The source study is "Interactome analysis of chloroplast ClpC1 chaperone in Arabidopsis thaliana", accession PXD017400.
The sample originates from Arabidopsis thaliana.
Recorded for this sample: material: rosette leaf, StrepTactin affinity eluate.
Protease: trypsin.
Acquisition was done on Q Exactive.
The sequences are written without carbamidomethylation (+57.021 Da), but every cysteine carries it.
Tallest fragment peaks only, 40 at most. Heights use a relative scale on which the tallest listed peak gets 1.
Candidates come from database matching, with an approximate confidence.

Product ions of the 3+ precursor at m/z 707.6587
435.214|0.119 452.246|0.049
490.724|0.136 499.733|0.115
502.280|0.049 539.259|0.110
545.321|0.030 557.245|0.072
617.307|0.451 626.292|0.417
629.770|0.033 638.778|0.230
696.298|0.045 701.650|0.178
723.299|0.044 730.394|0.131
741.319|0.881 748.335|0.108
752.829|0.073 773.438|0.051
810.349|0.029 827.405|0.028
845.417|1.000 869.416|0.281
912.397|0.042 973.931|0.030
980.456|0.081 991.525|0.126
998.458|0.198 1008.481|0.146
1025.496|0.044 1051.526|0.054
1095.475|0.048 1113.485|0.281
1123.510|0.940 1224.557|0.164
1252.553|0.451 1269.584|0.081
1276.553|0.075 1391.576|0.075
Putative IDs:
1. [Formyl]-RIGFDLDYDEKDSSYNR [75%]
Identified fragments: 539.259 (y4), 626.292 (y5), 741.319 (y6), 869.416 (y7), 435.214 (y7 2+), 998.458 (y8), 499.733 (y8 2+), 1113.485 (y9), 557.245 (y9 2+), 1276.553 (y10), 638.778 (y10 2+), 1391.576 (y11), 696.298 (y11 2+), 752.829 (y12 2+), 810.349 (y13 2+), 912.397 (y15 2+), 502.280 (b4), 617.307 (b5), 730.394 (b6), 845.417 (b7), 1008.481 (b8), 1123.510 (b9), 1252.553 (b10), 748.335 (b12 2+), 973.931 (b16 2+), 980.456 (y8-H2O), 490.724 (y8-H2O 2+), 1095.475 (y9-H2O), 629.770 (y10-H2O 2+), 827.405 (b7-H2O), 1224.557 (a10), 701.650 (precursor-H2O 3+)